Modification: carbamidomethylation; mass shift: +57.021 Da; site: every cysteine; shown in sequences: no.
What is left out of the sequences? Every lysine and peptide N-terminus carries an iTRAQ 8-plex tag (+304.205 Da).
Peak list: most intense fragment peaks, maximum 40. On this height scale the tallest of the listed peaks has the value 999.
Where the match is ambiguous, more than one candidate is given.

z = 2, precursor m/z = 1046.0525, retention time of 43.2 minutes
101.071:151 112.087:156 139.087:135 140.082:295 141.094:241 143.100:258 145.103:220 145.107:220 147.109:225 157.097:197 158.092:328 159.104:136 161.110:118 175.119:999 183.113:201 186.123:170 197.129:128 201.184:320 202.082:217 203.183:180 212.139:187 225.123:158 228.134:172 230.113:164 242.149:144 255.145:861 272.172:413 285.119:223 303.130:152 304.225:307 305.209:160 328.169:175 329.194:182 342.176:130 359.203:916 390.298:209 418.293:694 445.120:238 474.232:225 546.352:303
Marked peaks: y1 +R 175.119, y2 +P 272.172, y3 +S 359.203, y4 +D 474.232, b1 +I 418.293, b2 +Q 546.352, y1-NH3 158.092, y2-NH3 255.145, y3-NH3 342.176, a1 390.298, int(SN) 202.082, int(QV) 228.134, int(TQ) 230.113, int(QI) 242.149, int(SNT-H2O) 285.119, int(SNT) 303.130, Imm-Q 101.071, Imm-R-NH3 112.087, tag ion 305.209
Match: IQVSNTQINVTDDSPR
Est. probability: 90%
Molecular formula: C80[13C]7H147N26[15N]O32
Precursor error: -0.3 ppm
Share of listed intensity explained: 61%
Source protein: Similar to CG31653-PA, isoform CRA_a (Bltp3b, A6IFS5)
Precursor neutral mass: 2090.090 Da
Stretches of unproven order: V3-D12

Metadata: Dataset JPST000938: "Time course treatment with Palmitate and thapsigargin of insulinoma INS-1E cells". Source organism: Rattus rattus. Sample conditions: material: INS-1E insulinoma cells; strain: INS-1E. The peptides result from digestion with trypsin. Data were collected with HCD fragmentation on LTQ Orbitrap Velos.